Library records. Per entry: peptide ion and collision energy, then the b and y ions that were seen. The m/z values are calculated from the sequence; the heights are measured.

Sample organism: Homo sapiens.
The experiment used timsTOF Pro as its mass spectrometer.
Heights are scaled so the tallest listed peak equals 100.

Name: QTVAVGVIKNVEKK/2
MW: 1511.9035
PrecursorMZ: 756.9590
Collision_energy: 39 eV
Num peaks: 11
400.2191 56 b4
499.2875 50 b5
556.3090 43 b6
655.3774 80 b7
745.4567 71 y6
768.4614 58 b8
858.5407 100 y7
957.6091 48 y8
1014.6306 55 y9
1113.6990 34 y10
1283.8046 59 y12

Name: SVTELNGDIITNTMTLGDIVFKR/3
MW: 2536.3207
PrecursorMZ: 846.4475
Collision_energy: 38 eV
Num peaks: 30
288.1554 35 b3
417.1980 61 b4
450.2823 30 y3
524.8111 50 y9 2+
530.2820 38 b5
549.3508 21 y4
640.8552 16 y11 2+
644.3250 38 b6
662.4348 29 y5
697.8766 79 y12 2+
701.3464 32 b7
748.4005 43 y13 2+
777.4617 66 y6
804.9425 100 y14 2+
834.4832 28 y7
861.4846 57 y15 2+
929.4575 16 b9
947.5088 42 y17 2+
947.5673 25 y8
1004.5302 59 y18 2+
1042.5415 11 b10
1048.6150 11 y9
1061.0723 27 y19 2+
1125.5935 39 y20 2+
1176.1174 32 y21 2+
1179.6554 30 y10
1225.6516 23 y22 2+
1280.7031 22 y11
1394.7461 19 y12
1495.7937 29 y13

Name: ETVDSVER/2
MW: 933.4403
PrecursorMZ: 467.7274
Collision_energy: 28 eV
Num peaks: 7
304.1616 12 y2
403.2299 28 y3
490.2620 44 y4
532.2249 12 b5
605.2889 100 y5
704.3574 62 y6
805.4050 16 y7

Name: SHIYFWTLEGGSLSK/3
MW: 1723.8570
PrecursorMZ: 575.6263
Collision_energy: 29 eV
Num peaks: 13
338.1823 25 b3
417.7003 62 b6 2+
434.2609 65 y4
468.2242 82 b7 2+
501.2456 45 b4
548.3038 42 y6
589.2875 78 b9 2+
648.3140 26 b5
677.3464 70 y7
790.4305 100 y8
834.3933 34 b6
891.4782 55 y9
935.4410 41 b7

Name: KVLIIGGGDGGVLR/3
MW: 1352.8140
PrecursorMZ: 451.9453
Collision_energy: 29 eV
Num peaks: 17
288.2030 72 y2
341.2547 5 b3
387.2714 76 y3
427.2607 50 b9 2+
444.2929 34 y4
454.3388 92 b4
484.2822 31 b11 2+
501.3144 100 y5
567.4229 55 b5
616.3413 71 y6
673.3628 37 y7
681.4658 27 b7
730.3842 39 y8
738.4872 23 b8
787.4057 44 y9
900.4897 25 y10
967.5571 39 b11

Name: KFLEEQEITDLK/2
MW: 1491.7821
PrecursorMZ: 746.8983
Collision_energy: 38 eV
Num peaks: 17
260.1969 63 y2
276.1707 81 b2
375.2238 75 y3
389.2547 92 b3
476.2715 77 y4
518.2973 71 b4
589.3555 98 y5
647.3399 56 b5
718.3981 38 y6
775.3985 100 b6
846.4567 48 y7
1017.5251 29 b8
1104.5419 56 y9
1217.6260 45 y10
1233.5997 70 b10
1346.6838 69 b11
1364.6943 65 y11

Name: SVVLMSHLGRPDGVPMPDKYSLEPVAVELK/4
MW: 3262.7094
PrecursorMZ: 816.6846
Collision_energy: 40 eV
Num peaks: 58
260.1969 6 y2
280.1761 4 y5 2+
286.1761 16 b3
378.2367 5 y7 2+
389.2395 15 y3
399.2602 18 b4
488.3079 11 y4
530.3007 5 b5
540.8028 8 b10 2+
559.3450 18 y5
589.3292 5 b11 2+
617.3327 9 b6
624.3477 9 y11 2+
646.8427 9 b12 2+
658.4134 7 y6
675.3533 7 b13 2+
688.3952 12 y12 2+
724.8876 46 b14 2+
745.9087 9 y13 2+
754.3916 10 b7
755.4662 100 y7
773.4139 6 b15 2+
794.4351 13 y14 2+
838.9342 23 b16 2+
859.9553 5 y15 2+
867.4757 18 b8
884.5088 30 y8
887.4606 4 b17 2+
908.4817 8 y16 2+
924.4971 2 b9
944.9741 18 b18 2+
958.0159 4 y17 2+
986.5266 6 y18 2+
997.5928 20 y9
1009.0215 6 b19 2+
1044.0400 6 y19 2+
1080.5983 8 b10
1084.6249 31 y10
1090.5532 9 b20 2+
1092.5665 7 y20 2+
1134.0692 6 b21 2+
1170.6171 6 y21 2+
1190.6112 5 b22 2+
1199.1278 6 y22 2+
1247.6882 9 y11
1255.1326 6 b23 2+
1255.6698 5 y23 2+
1292.6780 3 b12
1303.6589 5 b24 2+
1353.1931 4 b25 2+
1367.7152 3 y25 2+
1375.7832 4 y12
1388.7117 3 b26 2+
1448.7678 5 b14
1490.8101 1 y13
1502.7672 4 b28 2+
1587.8628 1 y14
1588.8459 5 y29 2+

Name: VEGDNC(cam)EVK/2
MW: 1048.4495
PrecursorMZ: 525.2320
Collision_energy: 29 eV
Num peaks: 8
246.1812 100 y2
515.2096 45 b5
649.2974 66 y5
764.3243 43 y6
804.2828 65 b7
821.3458 92 y7
903.3513 72 b8
950.3884 83 y8

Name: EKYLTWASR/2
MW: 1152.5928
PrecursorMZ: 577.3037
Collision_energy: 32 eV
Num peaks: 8
333.1881 67 y3
421.2082 100 b3
519.2674 51 y4
534.2922 43 b4
620.3151 83 y5
733.3992 76 y6
821.4192 19 b6
896.4625 51 y7

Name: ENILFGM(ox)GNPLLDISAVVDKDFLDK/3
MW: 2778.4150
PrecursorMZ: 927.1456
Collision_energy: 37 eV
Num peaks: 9
244.0928 100 b2
617.3293 44 b5
980.0253 41 y18 2+
1053.5430 44 y19 2+
1078.5779 16 y9
1082.0537 50 y20 2+
1149.6150 46 y10
1155.5879 24 y21 2+
1212.1300 42 y22 2+

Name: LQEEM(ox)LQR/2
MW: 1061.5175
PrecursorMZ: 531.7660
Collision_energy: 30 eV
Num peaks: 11
242.1499 21 b2
303.1775 12 y2
371.1925 19 b3
416.2616 36 y3
500.2351 21 b4
563.2970 31 y4
647.2705 15 b5
692.3396 58 y5
821.3822 100 y6
888.4131 5 b7
949.4407 15 y7